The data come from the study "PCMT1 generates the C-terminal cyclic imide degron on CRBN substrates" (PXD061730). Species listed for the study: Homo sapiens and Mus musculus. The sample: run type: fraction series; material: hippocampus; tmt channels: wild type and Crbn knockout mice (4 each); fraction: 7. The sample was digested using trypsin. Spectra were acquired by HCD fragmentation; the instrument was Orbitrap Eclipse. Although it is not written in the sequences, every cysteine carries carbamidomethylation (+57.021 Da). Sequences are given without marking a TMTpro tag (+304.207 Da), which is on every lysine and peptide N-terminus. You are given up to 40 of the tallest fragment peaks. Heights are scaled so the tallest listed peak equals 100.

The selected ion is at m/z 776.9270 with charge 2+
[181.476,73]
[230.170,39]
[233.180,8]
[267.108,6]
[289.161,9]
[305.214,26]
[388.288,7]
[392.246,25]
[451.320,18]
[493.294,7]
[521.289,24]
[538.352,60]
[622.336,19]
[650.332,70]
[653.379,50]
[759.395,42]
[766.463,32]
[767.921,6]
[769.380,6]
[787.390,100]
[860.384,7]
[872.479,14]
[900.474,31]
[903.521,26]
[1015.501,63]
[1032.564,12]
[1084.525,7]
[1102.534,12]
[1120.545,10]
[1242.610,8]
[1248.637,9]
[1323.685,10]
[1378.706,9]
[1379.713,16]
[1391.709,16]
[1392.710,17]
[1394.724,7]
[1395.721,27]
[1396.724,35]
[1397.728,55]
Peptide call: SEEHIDSK
Match confidence: 0.99
Modifications: only the fixed ones
Monoisotopic mass: 1551.8390 Da
Mass error: +0.3 ppm
Intensity explained: 65%
Backbone bonds with an ion: 7 of 7
Taxon: Mus musculus
Precursor neutral mass: 1551.839 Da
Order not shown by the fragments: none
Ion assignments:
451.32: y1
538.35: y2
653.38: y3
766.46: y4
903.52: y5
1032.56: y6
392.25: b1
521.29: b2
650.33: b3
787.39: b4
900.47: b5
1015.50: b6
1102.53: b7
769.38: b4-H2O
1084.53: b7-H2O
493.29: a2
622.34: a3
759.40: a4
872.48: a5
767.92: prec-H2O++
267.11: internal EH
305.21: tag ion